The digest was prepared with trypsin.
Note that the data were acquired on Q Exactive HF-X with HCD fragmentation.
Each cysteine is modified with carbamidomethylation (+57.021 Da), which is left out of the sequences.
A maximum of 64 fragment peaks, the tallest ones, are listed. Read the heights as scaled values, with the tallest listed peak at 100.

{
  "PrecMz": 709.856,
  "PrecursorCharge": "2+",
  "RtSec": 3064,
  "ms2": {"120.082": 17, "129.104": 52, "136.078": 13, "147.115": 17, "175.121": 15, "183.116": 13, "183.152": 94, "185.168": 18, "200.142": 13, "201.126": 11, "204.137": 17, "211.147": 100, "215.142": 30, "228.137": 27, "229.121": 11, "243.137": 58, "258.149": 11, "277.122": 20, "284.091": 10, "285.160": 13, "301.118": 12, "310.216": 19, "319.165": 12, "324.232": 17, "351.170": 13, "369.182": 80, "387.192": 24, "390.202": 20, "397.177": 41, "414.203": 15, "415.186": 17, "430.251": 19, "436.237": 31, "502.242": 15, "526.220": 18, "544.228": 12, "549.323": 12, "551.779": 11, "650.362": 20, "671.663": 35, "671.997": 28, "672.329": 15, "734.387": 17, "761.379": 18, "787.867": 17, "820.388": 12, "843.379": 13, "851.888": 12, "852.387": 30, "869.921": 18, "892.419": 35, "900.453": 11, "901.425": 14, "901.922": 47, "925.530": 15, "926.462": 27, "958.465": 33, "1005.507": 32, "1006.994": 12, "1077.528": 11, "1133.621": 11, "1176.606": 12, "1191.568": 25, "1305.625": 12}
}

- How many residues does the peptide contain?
  Residues: 13.

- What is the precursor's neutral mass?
  M = (m/z − 1.00728) × 2 = 1417.697 Da.

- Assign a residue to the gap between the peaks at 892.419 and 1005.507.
  A difference of 113.088 is observed; it matches leucine or isoleucine (L/I), residue mass 113.084.

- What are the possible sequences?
  INGELMEEIADGK 99%

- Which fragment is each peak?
  129.104 -> y1-H2O | 397.177 -> b4-NH3 | 892.419 -> y8 | 1005.507 -> y9 | 228.137 -> b2 | 1191.568 -> y11 | 390.202 -> y4 | 761.379 -> y7 | 204.137 -> y2 | 147.115 -> y1 | 414.203 -> b4 | 200.142 -> a2 | 285.160 -> b3 | 319.165 -> y3 | 1305.625 -> y12

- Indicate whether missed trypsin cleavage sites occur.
  No missed sites.

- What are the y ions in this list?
  y1, y2, y3, y4, y7, y8, y9, y11 and y12.